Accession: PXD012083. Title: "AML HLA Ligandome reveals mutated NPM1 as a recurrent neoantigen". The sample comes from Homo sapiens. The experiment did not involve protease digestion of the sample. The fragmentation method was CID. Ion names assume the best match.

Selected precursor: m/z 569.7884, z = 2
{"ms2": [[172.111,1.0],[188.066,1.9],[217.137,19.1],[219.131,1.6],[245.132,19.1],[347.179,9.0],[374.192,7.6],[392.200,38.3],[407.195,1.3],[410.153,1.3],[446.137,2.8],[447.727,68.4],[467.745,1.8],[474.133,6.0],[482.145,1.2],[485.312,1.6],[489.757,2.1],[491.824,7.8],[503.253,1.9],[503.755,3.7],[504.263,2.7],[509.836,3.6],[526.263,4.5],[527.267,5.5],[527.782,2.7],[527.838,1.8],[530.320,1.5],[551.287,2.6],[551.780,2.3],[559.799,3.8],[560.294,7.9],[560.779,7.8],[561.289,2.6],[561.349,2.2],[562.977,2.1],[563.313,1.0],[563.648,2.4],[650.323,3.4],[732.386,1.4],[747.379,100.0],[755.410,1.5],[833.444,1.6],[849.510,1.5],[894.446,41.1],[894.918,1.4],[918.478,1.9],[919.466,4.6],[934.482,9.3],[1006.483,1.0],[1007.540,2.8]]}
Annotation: y(3) 407.195 | y(5) 650.323 | y(6) 747.379 | y(6)^2 374.192 | y(7) 894.446 | y(7)^2 447.727 | y(8) 1007.540 | b(2) 245.132 | b(3) 392.200 | b(6) 732.386 | b(8) 934.482 | b(8)^2 467.745 | a(2) 217.137 | precursor-H2O^2 560.779
Possible sequences:
  MLFPSRTTW - 0.99
Modifications: none
Formula: C53H79N13O13S
Mass error: -1.6 ppm
Matched intensity: 75%
Bond coverage: 6 of 8
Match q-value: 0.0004
Measured neutral mass: 1137.562 Da